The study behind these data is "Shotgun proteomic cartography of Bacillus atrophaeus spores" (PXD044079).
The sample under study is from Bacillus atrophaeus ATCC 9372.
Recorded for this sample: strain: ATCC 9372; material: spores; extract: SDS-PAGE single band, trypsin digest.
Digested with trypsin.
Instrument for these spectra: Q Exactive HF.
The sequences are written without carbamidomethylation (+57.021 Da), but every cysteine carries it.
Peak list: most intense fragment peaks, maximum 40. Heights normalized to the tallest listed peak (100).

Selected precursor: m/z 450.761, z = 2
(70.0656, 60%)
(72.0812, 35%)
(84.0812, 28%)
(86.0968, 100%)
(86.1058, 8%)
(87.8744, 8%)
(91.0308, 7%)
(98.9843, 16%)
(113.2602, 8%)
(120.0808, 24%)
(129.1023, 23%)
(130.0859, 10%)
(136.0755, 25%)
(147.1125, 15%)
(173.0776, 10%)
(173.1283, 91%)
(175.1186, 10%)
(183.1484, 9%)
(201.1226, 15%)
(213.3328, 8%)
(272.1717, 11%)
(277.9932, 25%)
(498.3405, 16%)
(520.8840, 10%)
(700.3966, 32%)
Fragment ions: 70.0656: imm(P), 86.0968: imm(L/I), 173.1283: a2, 175.1186: y1, 201.1226: b2, 272.1717: y2, 498.3405: y4, 700.3966: y6
Possible identities:
* SLSDLLPR - confident
Modifications: none; Chemical formula: C39H69N11O13; Calculated mass: 899.5076 Da; Matched intensity: 55%; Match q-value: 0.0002; Protein's organism: Bacillus atrophaeus; Precursor neutral mass: 899.507 Da; Residues the ladder does not order: S1-L2, S3-D4